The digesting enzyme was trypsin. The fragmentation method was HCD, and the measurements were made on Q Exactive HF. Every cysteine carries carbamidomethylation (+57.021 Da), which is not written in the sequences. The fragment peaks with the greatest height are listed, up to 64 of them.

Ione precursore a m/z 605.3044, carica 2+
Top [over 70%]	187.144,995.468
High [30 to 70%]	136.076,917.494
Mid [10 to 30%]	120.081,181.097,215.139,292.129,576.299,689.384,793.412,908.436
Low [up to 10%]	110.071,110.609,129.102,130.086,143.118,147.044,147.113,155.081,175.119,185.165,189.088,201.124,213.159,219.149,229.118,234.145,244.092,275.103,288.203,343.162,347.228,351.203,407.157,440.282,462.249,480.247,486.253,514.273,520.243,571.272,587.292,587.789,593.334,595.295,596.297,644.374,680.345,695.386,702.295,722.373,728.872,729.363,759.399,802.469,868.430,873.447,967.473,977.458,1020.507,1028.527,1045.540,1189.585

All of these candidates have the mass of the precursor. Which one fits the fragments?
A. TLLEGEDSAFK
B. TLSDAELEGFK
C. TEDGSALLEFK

Final answer: B, TLSDAELEGFK. The counts of b and y ions that match are 3 for A, 9 for B and 1 for C.

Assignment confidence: 99%
Interpreted peaks:
m/z 120.081: Imm-F
m/z 129.102: y1-H2O+
m/z 130.086: y1-NH3+
m/z 147.113: y1+
m/z 187.144: a2+
m/z 201.124: internal-LS
m/z 215.139: b2+
m/z 351.203: y3+
m/z 480.247: y4+
m/z 576.299: y5-NH3+
m/z 593.334: y5+
m/z 596.297: p-H2O++
m/z 722.373: y6+
m/z 793.412: y7+
m/z 908.436: y8+
m/z 977.458: y9-H2O+
m/z 995.468: y9+
Probable co-eluting peptide: YQDLINDISK [z=2] - y2+ 234.145, b2+ 292.129, y3+ 347.228, b3+ 407.157, b4+ 520.243, y6+ 689.384, y7+ 802.469, y8+ 917.494